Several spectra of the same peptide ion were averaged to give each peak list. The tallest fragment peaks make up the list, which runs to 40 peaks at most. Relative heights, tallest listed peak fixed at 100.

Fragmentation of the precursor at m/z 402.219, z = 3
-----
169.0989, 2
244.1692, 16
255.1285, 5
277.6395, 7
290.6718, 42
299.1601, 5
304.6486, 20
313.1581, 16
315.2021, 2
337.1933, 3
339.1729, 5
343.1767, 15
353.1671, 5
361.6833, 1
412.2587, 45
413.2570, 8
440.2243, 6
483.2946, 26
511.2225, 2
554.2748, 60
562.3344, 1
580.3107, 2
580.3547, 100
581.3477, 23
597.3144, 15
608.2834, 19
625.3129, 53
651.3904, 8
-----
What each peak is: 169.0989: internal AP, 244.1692: y2, 277.6395: b5++, 290.6718: y6++, 304.6486: b6-NH3++, 313.1581: b6++, 315.2021: y3, 337.1933: internal APAP, 343.1767: b3, 353.1671: b7-NH3++, 361.6833: b7++, 412.2587: y4, 413.2570: y4 M+1, 440.2243: b4, 483.2946: y5, 554.2748: b5, 580.3547: y6, 597.3144: a6, 608.2834: b6-NH3, 625.3129: b6, 651.3904: y7
Proposed peptide: ARDPNAPAPAPK [high, 99%]
Calculated monoisotopic mass: 1203.6360 Da; Share of listed intensity explained: 92%; Taxon: Zea mays

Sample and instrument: The material is from Zea mays. Acquired with CID fragmentation.